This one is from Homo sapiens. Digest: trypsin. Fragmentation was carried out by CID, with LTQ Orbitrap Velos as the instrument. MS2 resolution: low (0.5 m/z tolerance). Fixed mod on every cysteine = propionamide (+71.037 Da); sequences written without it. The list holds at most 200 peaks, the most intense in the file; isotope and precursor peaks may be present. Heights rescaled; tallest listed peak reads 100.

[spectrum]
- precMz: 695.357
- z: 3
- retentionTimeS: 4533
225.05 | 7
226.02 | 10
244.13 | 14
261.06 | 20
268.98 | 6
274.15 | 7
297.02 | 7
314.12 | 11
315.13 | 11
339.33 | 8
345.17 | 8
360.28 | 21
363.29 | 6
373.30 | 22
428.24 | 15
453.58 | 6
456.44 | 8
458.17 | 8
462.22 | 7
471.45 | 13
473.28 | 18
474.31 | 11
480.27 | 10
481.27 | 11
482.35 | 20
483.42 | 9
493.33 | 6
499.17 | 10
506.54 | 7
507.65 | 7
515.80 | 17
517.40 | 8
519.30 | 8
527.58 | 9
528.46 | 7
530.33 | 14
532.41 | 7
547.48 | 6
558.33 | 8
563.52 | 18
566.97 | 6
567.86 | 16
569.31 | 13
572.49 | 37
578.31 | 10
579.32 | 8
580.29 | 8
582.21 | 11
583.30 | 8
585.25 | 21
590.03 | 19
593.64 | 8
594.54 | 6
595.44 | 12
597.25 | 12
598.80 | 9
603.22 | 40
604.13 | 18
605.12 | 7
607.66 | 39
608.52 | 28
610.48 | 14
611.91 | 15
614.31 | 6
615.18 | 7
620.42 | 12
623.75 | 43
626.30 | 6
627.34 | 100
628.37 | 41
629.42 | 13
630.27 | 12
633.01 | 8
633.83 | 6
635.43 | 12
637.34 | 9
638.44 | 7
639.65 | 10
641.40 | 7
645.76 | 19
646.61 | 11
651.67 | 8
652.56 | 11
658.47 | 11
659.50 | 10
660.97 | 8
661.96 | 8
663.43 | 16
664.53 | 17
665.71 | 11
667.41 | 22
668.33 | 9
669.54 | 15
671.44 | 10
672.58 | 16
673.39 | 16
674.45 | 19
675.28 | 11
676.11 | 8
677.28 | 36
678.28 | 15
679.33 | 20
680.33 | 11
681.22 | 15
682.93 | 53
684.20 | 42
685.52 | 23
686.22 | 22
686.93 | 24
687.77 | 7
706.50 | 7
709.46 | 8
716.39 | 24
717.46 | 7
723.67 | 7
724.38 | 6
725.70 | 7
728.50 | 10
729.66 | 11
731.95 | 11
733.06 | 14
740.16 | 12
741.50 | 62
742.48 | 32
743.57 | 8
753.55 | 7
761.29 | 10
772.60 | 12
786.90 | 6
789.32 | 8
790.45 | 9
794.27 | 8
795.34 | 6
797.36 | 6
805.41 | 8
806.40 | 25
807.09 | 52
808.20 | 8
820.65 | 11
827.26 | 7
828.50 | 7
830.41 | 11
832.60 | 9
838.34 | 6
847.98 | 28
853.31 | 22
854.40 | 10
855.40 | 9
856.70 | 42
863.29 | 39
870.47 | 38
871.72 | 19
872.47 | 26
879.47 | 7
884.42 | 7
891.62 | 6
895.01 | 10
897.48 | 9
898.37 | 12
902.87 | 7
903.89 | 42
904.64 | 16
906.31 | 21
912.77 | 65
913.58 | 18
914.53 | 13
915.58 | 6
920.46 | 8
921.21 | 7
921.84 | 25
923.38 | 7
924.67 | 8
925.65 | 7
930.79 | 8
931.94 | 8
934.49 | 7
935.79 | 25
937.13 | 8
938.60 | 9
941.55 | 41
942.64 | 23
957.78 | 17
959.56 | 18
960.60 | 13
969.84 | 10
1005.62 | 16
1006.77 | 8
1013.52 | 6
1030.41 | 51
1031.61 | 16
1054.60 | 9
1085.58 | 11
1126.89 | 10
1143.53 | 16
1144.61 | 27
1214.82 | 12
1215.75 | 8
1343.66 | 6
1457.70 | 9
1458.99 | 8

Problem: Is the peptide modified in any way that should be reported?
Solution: Nope.

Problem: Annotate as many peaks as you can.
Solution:
ion	m/z
y(2)-NH3+	244.13
y(2)+	261.06
b(3)+	274.15
a(4)+	345.17
y(3)+	360.28
y(4)+	473.28
b(10)++	515.80
y(5)+	530.33
y(11)++ or b(11)-H2O++	563.52
b(11)++	572.49
b(6)-H2O+	585.25
b(6)+	603.22
b(6)+ 13C	604.13
b(12)++	607.66
y(6)+	627.34
y(6)+ 13C	628.37
b(13)++	672.58
b(7)+	716.39
b(7)+ 13C	717.46
y(7)-NH3+	724.38
y(7)+ or y(14)++	741.50
b(16)++ or y(15)++	806.40
b(8)+	830.41
y(16)++	856.70
b(17)++	863.29
y(8)+	870.47
b(18)++	912.77
y(9)+	941.55
y(9)+ 13C	942.64
b(10)+	1030.41
b(10)+ 13C	1031.61
y(10)+	1054.60
b(11)+	1143.53
b(13)+	1343.66
b(14)+	1457.70

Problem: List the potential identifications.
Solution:
1. SGEVTEINEALAENPGLVNK (prob. 99%)